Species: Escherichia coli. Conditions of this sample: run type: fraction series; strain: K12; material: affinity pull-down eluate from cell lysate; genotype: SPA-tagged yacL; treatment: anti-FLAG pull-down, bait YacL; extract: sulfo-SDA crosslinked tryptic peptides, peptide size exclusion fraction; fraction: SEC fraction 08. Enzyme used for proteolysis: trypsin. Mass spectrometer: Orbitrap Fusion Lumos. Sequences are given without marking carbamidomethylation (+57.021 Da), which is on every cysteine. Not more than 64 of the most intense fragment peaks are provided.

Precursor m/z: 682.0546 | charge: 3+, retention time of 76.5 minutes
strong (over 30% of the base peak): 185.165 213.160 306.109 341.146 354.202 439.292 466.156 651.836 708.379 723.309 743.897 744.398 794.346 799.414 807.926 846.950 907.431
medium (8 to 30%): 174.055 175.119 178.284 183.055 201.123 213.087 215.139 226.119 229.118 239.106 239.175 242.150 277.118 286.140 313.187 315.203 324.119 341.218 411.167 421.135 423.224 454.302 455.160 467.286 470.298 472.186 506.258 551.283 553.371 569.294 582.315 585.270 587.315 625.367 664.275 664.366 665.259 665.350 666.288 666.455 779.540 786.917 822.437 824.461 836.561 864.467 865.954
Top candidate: LVLGAVILGSTLLAGCSSNAK
Reliability: almost certain, 99%
Mods: only the fixed ones | Molecular formula: C89H158N24O28S | Monoisotopic mass: 2043.1398 Da | Matched intensity: 30% | Cleavages seen: 11 of 20 | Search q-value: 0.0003 | Measured neutral mass: 2043.142 Da
Fragment annotation: {"a2": 185.165, "y2-NH3": 201.123, "b2": 213.160, "LGA internal": 242.150, "VLGA internal": 341.218, "b5": 454.302, "y5": 506.258, "b6": 553.371, "y6": 666.288, "b7": 666.455, "y7": 723.309, "b8": 779.540, "y16-H2O^2": 786.917, "y8": 794.346, "y17-H2O^2": 822.437, "b9": 836.561, "y9": 907.431}